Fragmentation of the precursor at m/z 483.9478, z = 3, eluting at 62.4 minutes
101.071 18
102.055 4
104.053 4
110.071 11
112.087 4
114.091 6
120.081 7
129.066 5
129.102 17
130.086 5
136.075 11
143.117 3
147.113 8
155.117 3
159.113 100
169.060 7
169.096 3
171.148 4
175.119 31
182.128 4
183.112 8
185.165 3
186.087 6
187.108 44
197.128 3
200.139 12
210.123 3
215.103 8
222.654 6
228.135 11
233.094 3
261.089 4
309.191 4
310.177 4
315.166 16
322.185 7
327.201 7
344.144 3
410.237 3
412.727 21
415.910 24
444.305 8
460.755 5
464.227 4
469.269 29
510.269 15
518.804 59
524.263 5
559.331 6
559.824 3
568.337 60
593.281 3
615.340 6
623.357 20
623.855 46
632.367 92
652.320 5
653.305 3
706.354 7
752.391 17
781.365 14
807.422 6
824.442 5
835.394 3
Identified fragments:
m/z 175.119: y1
m/z 444.305: y3
m/z 222.654: y3^2
m/z 559.331: y4
m/z 824.442: y7
m/z 412.727: y7^2
m/z 469.269: y8^2
m/z 518.804: y9^2
m/z 568.337: y10^2
m/z 632.367: y11^2
m/z 187.108: b2
m/z 315.166: b3
m/z 807.422: y7-17
m/z 460.755: y8-17^2
m/z 559.824: y10-17^2
m/z 623.357: y11-18^2
m/z 623.855: y11-17^2
m/z 169.096: b2-18
m/z 159.113: a2
m/z 129.066: internal GA
m/z 200.139: internal VQ-28
m/z 228.135: internal VQ
m/z 327.201: internal VQV
m/z 101.071: imm Q
m/z 110.071: imm H
m/z 112.087: imm R-17
Call: SVQVVLGAHDLRR
Chance of being right: 0.99
Formula: C62H108N22O18
Calculated mass: 1448.8212 Da
Error: +0.3 ppm
Matched intensity: 71%
Backbone bonds with an ion: 8 of 12
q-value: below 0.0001
Precursor neutral mass: 1448.822 Da

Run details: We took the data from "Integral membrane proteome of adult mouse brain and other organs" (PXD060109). The origin of the sample is Mus musculus. Sample conditions: genotype: wild type; material: spleen; extract: integral membrane fraction (carbonate-extracted); time: adult. Protease for the digest: trypsin.